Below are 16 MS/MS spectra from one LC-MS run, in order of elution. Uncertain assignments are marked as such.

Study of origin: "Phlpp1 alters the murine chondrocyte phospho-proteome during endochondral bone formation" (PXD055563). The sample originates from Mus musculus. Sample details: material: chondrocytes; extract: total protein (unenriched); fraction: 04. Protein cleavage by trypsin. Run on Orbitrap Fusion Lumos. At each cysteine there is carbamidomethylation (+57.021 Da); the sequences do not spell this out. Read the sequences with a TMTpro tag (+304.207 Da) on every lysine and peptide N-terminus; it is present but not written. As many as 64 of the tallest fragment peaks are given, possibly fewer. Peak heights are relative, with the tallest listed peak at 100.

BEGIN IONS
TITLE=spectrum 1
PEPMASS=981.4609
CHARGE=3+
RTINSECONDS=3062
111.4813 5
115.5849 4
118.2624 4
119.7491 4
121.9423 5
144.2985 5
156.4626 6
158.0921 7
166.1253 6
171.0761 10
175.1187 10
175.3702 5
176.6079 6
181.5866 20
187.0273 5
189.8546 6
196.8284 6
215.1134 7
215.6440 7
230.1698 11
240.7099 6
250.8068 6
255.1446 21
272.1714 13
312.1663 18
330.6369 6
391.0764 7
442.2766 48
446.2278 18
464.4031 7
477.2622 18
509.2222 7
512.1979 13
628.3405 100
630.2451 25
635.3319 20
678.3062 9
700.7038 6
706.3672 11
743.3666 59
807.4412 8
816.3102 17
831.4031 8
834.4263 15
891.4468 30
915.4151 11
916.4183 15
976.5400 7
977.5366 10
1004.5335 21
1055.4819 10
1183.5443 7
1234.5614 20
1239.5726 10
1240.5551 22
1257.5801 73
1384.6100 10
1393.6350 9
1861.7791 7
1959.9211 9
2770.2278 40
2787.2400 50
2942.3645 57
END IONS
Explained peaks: 175.1187 [y(1)], 272.1714 [y(2)], 442.2766 [y(4)], 628.3405 [y(6)], 743.3666 [y(7)], 915.4151 [y(9)], 1257.5801 [y(12)], 477.2622 [b(2)], 635.3319 [b(4)], 706.3672 [b(5)], 834.4263 [b(6)], 891.4468 [b(7)], 1004.5335 [b(8)], 158.0921 [y(1)-NH3], 255.1446 [y(2)-NH3], 312.1663 [y(3)-NH3], 1239.5726 [y(12)-H2O], 1240.5551 [y(12)-NH3], 976.5400 [a(8)], 2942.3645 [precursor], 171.0761 [int(P[Oxidation]G)], 512.1979 [int(PP[Oxidation]GED)]
Likeliest peptide: GDTGAQGLP[Oxidation]GPP[Oxidation]GEDGERGDDGEIGPR
How sure: 0.65

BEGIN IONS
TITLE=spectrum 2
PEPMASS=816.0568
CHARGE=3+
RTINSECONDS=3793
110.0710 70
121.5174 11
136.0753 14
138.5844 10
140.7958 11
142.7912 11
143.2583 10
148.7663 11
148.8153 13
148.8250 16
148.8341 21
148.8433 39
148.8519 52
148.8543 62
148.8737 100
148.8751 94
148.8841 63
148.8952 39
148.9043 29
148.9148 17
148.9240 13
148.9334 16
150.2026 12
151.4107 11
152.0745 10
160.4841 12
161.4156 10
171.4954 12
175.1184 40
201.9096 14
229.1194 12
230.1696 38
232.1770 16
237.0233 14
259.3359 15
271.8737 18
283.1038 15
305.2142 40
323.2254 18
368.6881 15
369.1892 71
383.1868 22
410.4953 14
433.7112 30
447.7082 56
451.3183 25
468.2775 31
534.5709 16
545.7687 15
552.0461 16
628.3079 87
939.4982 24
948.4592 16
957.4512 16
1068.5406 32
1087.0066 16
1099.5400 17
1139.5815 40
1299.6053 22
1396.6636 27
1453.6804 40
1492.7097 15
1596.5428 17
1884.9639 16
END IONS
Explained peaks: 175.1184 [y(1)], 939.4982 [y(8)], 1068.5406 [y(9)], 1139.5815 [y(10)], 1299.6053 [y(11)], 1396.6636 [y(12)], 1453.6804 [y(13)], 468.2775 [b(1)], 628.3079 [b(2)], 383.1868 [b(3)++], 447.7082 [b(4)++], 369.1892 [y(6)-H2O++], 110.0710 [imm(H)], 136.0753 [imm(Y)], 305.2142 [tag ion]
Likeliest peptide: YCHEVGPCAEALH[Oxidation]AQVER
How sure: 0.65

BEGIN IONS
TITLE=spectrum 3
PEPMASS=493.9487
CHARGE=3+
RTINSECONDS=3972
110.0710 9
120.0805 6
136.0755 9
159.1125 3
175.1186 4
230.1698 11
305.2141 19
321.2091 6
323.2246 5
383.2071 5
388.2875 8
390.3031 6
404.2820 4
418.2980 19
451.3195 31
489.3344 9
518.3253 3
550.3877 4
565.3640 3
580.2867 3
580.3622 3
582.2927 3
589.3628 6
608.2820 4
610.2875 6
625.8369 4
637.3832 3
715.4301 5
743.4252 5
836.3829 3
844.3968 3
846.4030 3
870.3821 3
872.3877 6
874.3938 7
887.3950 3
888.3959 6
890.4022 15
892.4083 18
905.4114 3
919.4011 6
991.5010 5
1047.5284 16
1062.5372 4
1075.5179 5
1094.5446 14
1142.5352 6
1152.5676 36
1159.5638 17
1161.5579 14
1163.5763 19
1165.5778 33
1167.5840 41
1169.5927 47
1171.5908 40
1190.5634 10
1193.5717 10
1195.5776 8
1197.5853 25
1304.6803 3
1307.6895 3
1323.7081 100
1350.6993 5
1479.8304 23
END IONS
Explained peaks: 451.3195 [y(1)], 580.3622 [y(2)], 743.4252 [y(3)], 991.5010 [y(5)], 1062.5372 [y(6)], 418.2980 [b(1)], 489.3344 [b(2)], 390.3031 [a(1)], 1479.8304 [precursor], 136.0755 [imm(Y)], 305.2141 [tag ion]
Likeliest peptide: LAPEYEK, carrying a sodium ion in place of a proton (+21.982 Da) at an undetermined site
How sure: 0.40

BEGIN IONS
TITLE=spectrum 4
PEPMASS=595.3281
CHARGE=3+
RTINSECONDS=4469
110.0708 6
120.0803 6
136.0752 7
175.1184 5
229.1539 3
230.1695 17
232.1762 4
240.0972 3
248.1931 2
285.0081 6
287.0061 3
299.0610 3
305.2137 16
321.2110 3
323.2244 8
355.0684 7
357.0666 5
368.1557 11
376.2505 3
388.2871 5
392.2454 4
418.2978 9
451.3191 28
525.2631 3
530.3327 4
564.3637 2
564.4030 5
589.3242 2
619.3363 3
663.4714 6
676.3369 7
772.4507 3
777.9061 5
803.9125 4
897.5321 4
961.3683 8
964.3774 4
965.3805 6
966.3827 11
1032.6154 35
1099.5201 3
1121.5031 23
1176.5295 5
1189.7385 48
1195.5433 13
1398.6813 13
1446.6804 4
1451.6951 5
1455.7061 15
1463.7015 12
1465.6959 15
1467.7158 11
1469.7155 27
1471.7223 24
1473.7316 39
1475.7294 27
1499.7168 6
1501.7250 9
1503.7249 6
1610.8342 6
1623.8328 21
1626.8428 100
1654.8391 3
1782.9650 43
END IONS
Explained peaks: 451.3191 [y(1)], 564.4030 [y(2)], 663.4714 [y(3)], 897.5321 [y(5)], 392.2454 [b(1)], 1121.5031 [b(8)], 619.3363 [b(4)-H2O], 589.3242 [precursor-H2O+++], 136.0752 [imm(Y)], 305.2137 [tag ion]
Likeliest peptide: SSGTSYPDVLK with a sodium ion in place of a proton (+21.982 Da) (unlocalised)
How sure: 0.40

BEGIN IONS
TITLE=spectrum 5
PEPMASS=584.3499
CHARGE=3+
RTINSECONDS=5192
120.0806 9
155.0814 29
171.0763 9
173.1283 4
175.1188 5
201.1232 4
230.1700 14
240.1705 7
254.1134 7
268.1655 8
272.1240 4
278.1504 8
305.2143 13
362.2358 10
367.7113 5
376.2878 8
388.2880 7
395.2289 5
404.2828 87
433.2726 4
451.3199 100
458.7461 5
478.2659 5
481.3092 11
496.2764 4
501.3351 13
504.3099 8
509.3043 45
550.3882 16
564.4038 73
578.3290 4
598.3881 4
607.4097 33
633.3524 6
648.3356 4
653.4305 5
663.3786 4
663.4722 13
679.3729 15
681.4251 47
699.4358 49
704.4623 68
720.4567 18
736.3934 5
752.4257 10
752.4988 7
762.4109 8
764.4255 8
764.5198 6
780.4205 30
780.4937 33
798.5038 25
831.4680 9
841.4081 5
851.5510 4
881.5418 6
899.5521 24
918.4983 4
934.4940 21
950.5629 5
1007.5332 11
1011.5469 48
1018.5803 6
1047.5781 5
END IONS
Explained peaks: 451.3199 [y(1)], 550.3882 [y(2)], 607.4097 [y(3)], 704.4623 [y(4)], 362.2358 [b(1)], 509.3043 [b(2)], 679.3729 [b(4)], 780.4205 [b(5)], 934.4940 [b(7)], 1047.5781 [b(8)], 762.4109 [b(5)-H2O], 481.3092 [a(2)], 752.4257 [a(5)], 254.1134 [int(P[Oxidation]GT-H2O)], 268.1655 [int(PGL)], 272.1240 [int(P[Oxidation]GT)], 120.0806 [imm(F)], 305.2143 [tag ion]
Likeliest peptide: GFP[Oxidation]GTPGLPGVK
How sure: 0.70

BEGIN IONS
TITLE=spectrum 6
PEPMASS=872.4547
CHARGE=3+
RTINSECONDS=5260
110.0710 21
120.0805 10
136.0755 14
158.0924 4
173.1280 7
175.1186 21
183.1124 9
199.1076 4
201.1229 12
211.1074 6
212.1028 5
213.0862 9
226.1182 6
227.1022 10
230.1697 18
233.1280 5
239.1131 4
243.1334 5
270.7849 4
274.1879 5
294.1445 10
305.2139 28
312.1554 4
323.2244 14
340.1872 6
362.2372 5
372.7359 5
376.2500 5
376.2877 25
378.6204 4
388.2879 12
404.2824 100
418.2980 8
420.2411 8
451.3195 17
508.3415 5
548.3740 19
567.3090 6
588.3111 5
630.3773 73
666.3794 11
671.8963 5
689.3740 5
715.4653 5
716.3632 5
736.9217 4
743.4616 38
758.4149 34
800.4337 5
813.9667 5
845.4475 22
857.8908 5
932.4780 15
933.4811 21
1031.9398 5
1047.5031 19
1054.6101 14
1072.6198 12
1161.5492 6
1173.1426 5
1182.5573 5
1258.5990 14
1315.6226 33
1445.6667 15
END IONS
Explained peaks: 175.1186 [y(1)], 274.1879 [y(2)], 758.4149 [y(7)], 845.4475 [y(8)], 932.4780 [y(9)], 1047.5031 [y(10)], 1161.5492 [y(11)], 1258.5990 [y(12)], 1315.6226 [y(13)], 404.2824 [b(1)], 630.3773 [b(3)], 743.4616 [b(4)], 1072.6198 [b(7)], 158.0924 [y(1)-NH3], 1054.6101 [b(7)-H2O], 376.2877 [a(1)], 715.4653 [a(4)], 173.1280 [int(VT-CO)], 183.1124 [int(VT-H2O)], 199.1076 [int(PE-CO)], 201.1229 [int(VT)], 212.1028 [int(PN)], 226.1182 [int(PQ)], 227.1022 [int(PE)], 243.1334 [int(EI)], 340.1872 [int(PEI)], 305.2139 [tag ion]
Likeliest peptide: VPEIEVTVEGPNN[Deamidated]SSPQTSAVR
How sure: 0.98
Mods: deamidation on N13
Chemical formula: C105[13C]7H184N28[15N]2O41
Calculated mass: 2614.3411 Da
Cleavages seen: 13 of 21

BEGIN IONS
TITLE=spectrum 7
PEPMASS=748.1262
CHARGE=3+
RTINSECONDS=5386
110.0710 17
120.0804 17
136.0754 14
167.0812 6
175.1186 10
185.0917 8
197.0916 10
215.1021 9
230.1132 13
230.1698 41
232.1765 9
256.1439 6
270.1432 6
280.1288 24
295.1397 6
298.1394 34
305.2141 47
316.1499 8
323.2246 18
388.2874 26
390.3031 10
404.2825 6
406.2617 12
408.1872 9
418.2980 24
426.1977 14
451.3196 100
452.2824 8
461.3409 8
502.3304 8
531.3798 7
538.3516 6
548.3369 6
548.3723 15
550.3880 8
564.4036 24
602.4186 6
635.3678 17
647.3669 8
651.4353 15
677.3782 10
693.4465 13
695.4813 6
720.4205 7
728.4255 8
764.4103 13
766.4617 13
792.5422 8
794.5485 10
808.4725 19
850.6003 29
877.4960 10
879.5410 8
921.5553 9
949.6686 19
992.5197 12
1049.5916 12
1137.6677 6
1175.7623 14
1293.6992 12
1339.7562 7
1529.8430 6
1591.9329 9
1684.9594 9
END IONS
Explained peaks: 451.3196 [y(1)], 550.3880 [y(2)], 651.4353 [y(3)], 766.4617 [y(4)], 1293.6992 [y(8)], 418.2980 [b(1)], 850.6003 [b(2)], 949.6686 [b(3)], 1175.7623 [b(5)], 1591.9329 [b(8)], 1049.5916 [y(6)-H2O], 390.3031 [a(1)], 298.1394 [int(VDT-H2O)], 316.1499 [int(VDT)], 305.2141 [tag ion]
Likeliest peptide: LKVPEW[Oxidation]VDTVK
How sure: 0.70

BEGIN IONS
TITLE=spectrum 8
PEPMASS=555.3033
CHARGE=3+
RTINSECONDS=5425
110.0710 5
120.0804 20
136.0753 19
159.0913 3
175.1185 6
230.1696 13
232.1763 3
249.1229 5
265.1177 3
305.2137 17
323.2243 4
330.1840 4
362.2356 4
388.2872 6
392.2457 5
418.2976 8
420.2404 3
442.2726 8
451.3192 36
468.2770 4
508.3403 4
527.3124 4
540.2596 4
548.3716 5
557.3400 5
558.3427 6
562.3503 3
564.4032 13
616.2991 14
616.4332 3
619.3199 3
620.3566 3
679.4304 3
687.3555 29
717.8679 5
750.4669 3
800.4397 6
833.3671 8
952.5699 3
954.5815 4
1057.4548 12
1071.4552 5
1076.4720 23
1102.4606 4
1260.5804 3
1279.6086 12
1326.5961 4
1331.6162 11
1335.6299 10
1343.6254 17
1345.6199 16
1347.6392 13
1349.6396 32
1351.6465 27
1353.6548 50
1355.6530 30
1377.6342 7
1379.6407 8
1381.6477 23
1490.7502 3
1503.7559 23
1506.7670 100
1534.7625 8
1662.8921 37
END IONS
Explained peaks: -
Likeliest peptide: no reliable match

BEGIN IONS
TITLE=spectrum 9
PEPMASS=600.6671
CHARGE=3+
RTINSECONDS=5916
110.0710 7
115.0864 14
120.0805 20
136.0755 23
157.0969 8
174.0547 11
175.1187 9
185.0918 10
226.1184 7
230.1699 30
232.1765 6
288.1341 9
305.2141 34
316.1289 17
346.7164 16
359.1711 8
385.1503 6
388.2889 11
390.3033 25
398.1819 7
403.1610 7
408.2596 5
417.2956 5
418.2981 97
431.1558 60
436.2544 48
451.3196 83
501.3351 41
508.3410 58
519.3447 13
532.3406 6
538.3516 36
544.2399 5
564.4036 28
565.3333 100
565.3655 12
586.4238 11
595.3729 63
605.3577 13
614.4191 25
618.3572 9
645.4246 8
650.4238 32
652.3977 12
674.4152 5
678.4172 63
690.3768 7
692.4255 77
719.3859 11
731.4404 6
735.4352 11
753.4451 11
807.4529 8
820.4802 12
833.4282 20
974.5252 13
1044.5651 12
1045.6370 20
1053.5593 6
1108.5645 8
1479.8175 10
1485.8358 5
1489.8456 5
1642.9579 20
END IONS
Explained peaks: 451.3196 [y(1)], 508.3410 [y(2)], 595.3729 [y(3)], 692.4255 [y(4)], 346.7164 [y(4)++], 807.4529 [y(5)], 418.2981 [b(1)], 565.3333 [b(2)], 678.4172 [b(3)], 1108.5645 [b(6)], 674.4152 [y(4)-H2O], 501.3351 [b(2)-CH4SO], 614.4191 [b(3)-CH4SO], 1044.5651 [b(6)-CH4SO], 390.3033 [a(1)], 650.4238 [a(3)], 157.0969 [int(PS-CO)], 185.0918 [int(PS)], 288.1341 [int(PW[Dioxidation]-CO)], 316.1289 [int(PW[Dioxidation])], 431.1558 [int(PW[Dioxidation]D)], 544.2399 [int(LPW[Dioxidation]D)], 305.2141 [tag ion]
Likeliest peptide: IM[Oxidation]LPW[Dioxidation]DPSGK
How sure: 0.90
Mods: oxidation on M2 and dioxidation on W5
Chemical formula: C69[13C]14H132N14[15N]4O23S
Calculated mass: 1798.9785 Da
Cleavages seen: 8 of 9

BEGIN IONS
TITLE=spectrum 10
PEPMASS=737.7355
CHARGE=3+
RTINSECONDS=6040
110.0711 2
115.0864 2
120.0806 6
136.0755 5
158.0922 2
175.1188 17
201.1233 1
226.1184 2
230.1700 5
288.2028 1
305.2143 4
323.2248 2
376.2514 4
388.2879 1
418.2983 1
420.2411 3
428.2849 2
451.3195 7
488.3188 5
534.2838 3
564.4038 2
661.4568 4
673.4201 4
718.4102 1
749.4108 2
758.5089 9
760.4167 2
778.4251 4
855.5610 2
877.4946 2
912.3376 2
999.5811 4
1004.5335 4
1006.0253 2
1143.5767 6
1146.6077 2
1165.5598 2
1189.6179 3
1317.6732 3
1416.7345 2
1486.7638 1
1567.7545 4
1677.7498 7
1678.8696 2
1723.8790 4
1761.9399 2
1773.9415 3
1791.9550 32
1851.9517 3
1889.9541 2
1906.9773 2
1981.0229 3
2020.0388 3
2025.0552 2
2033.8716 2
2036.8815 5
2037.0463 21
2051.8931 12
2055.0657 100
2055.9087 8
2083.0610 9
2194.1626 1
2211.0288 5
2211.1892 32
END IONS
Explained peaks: -
Likeliest peptide: unknown

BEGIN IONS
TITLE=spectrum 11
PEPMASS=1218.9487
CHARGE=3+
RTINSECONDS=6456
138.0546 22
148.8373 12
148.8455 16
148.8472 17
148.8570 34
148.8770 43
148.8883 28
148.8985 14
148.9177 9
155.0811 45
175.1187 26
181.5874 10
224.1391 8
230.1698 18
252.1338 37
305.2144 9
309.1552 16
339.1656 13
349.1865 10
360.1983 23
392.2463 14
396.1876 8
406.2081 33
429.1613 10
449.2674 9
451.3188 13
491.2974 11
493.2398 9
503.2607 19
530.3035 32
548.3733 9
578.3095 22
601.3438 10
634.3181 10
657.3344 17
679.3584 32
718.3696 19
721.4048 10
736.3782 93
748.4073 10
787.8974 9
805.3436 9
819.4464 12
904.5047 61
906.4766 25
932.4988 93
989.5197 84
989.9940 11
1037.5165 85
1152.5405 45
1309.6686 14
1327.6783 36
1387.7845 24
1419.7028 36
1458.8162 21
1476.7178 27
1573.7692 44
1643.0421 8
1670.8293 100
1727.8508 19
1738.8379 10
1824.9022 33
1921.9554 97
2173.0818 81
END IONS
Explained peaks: 175.1187 [y(1)], 360.1983 [y(3)], 530.3035 [y(5)], 601.3438 [y(6)], 748.4073 [y(7)], 819.4464 [y(8)], 906.4766 [y(9)], 1037.5165 [y(10)], 1152.5405 [y(11)], 1419.7028 [y(14)], 1476.7178 [y(15)], 1573.7692 [y(16)], 1670.8293 [y(17)], 1727.8508 [y(18)], 1824.9022 [y(19)], 1921.9554 [y(20)], 989.9940 [y(21)++], 2173.0818 [y(23)], 392.2463 [b(1)], 449.2674 [b(2)], 578.3095 [b(3)], 679.3584 [b(4)], 736.3782 [b(5)], 932.4988 [b(7)], 989.5197 [b(8)], 1327.6783 [b(12)], 718.3696 [b(5)-H2O], 1309.6686 [b(12)-H2O], 904.5047 [a(7)], 155.0811 [int(GP)], 252.1338 [int(GPP)], 309.1552 [int(GPPG)], 339.1656 [int(PPGS)], 349.1865 [int(PGPP)], 396.1876 [int(PGSPG)], 406.2081 [int(PGPPG)], 493.2398 [int(PPGSPG)], 503.2607 [int(PGPPGP)], 305.2144 [tag ion]
Likeliest peptide: SGETGPVGPPGSPGPPGPPGPPGPGIDMSAFAGLGQR isolated at M+1
How sure: 0.99
Mods: only the fixed ones
Chemical formula: C155[13C]7H250N42[15N]2O50S
Calculated mass: 3652.8269 Da
Cleavages seen: 26 of 36

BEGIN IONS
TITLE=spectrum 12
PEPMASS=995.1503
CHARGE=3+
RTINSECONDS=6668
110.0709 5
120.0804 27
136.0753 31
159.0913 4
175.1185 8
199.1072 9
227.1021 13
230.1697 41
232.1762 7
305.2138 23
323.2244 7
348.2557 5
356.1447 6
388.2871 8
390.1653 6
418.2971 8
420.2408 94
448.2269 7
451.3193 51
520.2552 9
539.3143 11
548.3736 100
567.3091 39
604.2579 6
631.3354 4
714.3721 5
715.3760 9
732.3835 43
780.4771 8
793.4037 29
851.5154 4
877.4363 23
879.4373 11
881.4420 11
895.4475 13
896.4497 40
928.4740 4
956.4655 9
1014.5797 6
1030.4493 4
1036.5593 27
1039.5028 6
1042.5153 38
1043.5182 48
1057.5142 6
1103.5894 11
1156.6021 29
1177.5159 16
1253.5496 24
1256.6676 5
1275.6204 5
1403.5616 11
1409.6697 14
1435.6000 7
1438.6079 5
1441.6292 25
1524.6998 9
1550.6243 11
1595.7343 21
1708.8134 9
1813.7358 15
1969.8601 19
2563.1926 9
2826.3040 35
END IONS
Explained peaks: 451.3193 [y(1)], 780.4771 [y(4)], 851.5154 [y(5)], 1014.5797 [y(6)], 1409.6697 [y(9)], 1524.6998 [y(10)], 1595.7343 [y(11)], 1708.8134 [y(12)], 420.2408 [b(1)], 567.3091 [b(2)], 793.4037 [b(4)], 956.4655 [b(5)], 1057.5142 [b(6)], 1275.6204 [b(8)], 1969.8601 [b(14)], 1039.5028 [b(6)-H2O], 539.3143 [a(2)], 928.4740 [a(5)], 390.1653 [int(PEY)], 120.0804 [imm(F)], 136.0753 [imm(Y)], 305.2138 [tag ion]
Likeliest peptide: DFPEYTFAIADEEDYATEVK with a sodium ion in place of a proton (+21.982 Da); the site is not settled
How sure: 0.90

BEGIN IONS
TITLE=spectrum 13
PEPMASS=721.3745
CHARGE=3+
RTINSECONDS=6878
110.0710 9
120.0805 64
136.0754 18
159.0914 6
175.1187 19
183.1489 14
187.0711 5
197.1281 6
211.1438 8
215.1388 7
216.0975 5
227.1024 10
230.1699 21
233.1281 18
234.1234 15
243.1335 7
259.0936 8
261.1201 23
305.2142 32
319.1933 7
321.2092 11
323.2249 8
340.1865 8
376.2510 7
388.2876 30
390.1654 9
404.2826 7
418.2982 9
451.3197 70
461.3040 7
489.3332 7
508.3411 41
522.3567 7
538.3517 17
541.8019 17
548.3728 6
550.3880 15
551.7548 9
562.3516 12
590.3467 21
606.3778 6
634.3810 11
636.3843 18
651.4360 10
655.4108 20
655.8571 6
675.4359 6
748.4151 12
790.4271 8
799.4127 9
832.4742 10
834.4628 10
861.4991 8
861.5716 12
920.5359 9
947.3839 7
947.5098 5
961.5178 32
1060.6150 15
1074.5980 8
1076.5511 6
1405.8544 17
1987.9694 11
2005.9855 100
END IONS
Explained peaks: 175.1187 [y(1)], 1060.6150 [y(9)], 655.8571 [y(11)++], 799.4127 [y(14)++], 120.0805 [imm(F)], 305.2142 [tag ion]
Likeliest peptide: MESAELDVPIQSIFTR plus a sodium ion in place of a proton (+21.982 Da), site not determined
How sure: 0.30

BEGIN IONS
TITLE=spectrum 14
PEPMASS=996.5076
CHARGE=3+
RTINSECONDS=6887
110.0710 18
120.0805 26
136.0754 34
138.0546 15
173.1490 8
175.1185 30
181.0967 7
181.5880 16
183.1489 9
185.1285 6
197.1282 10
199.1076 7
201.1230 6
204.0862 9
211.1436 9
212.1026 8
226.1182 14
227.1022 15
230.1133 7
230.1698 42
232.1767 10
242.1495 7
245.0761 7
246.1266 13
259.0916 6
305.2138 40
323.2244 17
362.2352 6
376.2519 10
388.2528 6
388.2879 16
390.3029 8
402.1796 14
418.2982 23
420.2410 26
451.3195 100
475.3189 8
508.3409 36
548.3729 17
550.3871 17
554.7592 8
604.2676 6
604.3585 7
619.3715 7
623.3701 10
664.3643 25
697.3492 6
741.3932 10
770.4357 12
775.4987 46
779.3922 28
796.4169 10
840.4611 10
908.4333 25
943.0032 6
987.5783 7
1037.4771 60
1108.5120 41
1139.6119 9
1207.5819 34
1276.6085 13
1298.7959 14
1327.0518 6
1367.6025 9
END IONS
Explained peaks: 451.3195 [y(1)], 550.3871 [y(2)], 775.4987 [y(4)], 388.2528 [y(4)++], 420.2410 [b(1)], 664.3643 [b(3)], 779.3922 [b(4)], 908.4333 [b(5)], 1037.4771 [b(6)], 1108.5120 [b(7)], 1207.5819 [b(8)], 1367.6025 [b(9)], 987.5783 [y(6)-H2O], 402.1796 [int(CLQ)], 305.2138 [tag ion]
Likeliest peptide: DLMDEEAVCLQMLEETPQVK isolated at M+1
How sure: 0.99
Mods: only the fixed ones
Chemical formula: C115[13C]14H214N26[15N]4O43S3
Calculated mass: 2985.4994 Da
Cleavages seen: 11 of 19

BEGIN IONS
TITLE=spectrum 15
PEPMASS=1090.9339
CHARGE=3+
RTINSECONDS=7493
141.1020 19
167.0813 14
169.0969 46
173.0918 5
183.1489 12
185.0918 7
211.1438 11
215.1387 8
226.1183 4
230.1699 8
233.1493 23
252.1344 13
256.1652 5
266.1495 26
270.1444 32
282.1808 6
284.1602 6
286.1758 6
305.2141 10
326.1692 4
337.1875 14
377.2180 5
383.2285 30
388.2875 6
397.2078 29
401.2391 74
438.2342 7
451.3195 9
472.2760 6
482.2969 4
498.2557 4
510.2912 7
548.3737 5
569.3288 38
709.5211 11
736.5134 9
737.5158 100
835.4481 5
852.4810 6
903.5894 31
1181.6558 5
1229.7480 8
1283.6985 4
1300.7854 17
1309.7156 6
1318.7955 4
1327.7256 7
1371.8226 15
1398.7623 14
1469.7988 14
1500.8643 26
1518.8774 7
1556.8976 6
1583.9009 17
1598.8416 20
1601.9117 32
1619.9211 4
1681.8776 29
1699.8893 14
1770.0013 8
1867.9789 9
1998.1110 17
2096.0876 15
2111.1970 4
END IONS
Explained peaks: 233.1493 [y(2)], 401.2391 [y(4)], 472.2760 [y(5)], 569.3288 [y(6)], 852.4810 [y(9)], 737.5158 [b(1)], 1327.7256 [b(6)], 1398.7623 [b(7)], 1469.7988 [b(8)], 1598.8416 [b(9)], 1699.8893 [b(10)], 1867.9789 [b(12)], 2096.0876 [b(14)], 215.1387 [y(2)-H2O], 286.1758 [y(3)-H2O], 383.2285 [y(4)-H2O], 903.5894 [b(3)-H3PO4], 1181.6558 [b(5)-H2O], 1229.7480 [b(6)-H3PO4], 1309.7156 [b(6)-H2O], 1300.7854 [b(7)-H3PO4], 1371.8226 [b(8)-H3PO4], 1500.8643 [b(9)-H3PO4], 1601.9117 [b(10)-H3PO4], 1681.8776 [b(10)-H2O], 1770.0013 [b(12)-H3PO4], 1998.1110 [b(14)-H3PO4], 2111.1970 [b(15)-H3PO4], 709.5211 [a(1)], 141.1020 [int(PA-CO)], 167.0813 [int(PS-H2O)], 169.0969 [int(PA)], 173.0918 [int(AT)], 183.1489 [int(LP-CO)], 185.0918 [int(PS)], 211.1438 [int(LP)], 252.1344 [int(TPA-H2O)], 266.1495 [int(PAP)], 270.1444 [int(TPA)], 282.1808 [int(PAL)], 284.1602 [int(PSV)], 326.1692 [int(DLP)], 337.1875 [int(PAPA)], 397.2078 [int(PALD)], 438.2342 [int(PAPAT)], 510.2912 [int(PALDL)], 305.2141 [tag ion]
Likeliest peptide: KPS[Phospho]PTQAAETPALDLPLPSVPAPATL
How sure: 0.98
Mods: phosphorylation on S3
Chemical formula: C133[13C]14H243N30[15N]4O46P
Calculated mass: 3269.7809 Da
Cleavages seen: 13 of 25

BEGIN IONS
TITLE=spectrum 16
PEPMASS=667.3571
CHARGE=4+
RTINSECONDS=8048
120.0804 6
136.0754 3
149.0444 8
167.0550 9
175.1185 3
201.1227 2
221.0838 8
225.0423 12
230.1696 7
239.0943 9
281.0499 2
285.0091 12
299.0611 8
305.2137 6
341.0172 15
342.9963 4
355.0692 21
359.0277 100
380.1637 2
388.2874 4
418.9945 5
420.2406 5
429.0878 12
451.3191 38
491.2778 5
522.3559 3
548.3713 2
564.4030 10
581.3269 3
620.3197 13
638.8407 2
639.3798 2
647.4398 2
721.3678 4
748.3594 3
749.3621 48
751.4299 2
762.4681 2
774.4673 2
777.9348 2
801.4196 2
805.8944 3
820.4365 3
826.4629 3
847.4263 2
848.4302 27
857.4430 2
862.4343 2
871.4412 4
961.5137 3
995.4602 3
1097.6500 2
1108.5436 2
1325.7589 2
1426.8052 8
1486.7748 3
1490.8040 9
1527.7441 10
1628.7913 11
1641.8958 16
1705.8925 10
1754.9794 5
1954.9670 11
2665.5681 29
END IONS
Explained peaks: 451.3191 [y(1)], 564.4030 [y(2)], 826.4629 [y(4)], 638.8407 [y(8)++], 1490.8040 [y(10)], 1705.8925 [y(12)], 420.2406 [b(1)], 491.2778 [b(2)], 620.3197 [b(3)], 749.3621 [b(4)], 848.4302 [b(5)], 961.5137 [b(6)], 1527.7441 [b(11)], 1628.7913 [b(12)], 647.4398 [y(3)-CH4SO], 762.4681 [y(4)-CH4SO], 1325.7589 [y(9)-CH4SO], 1426.8052 [y(10)-CH4SO], 801.4196 [y(11)-NH3++], 1641.8958 [y(12)-CH4SO], 1754.9794 [y(13)-CH4SO], 721.3678 [a(4)], 820.4365 [a(5)], 305.2137 [tag ion]
Likeliest peptide: DAEEVISQTIDTIVDM[Oxidation]IK and a sodium ion in place of a proton (+21.982 Da), position not fixed by the fragments
How sure: 0.90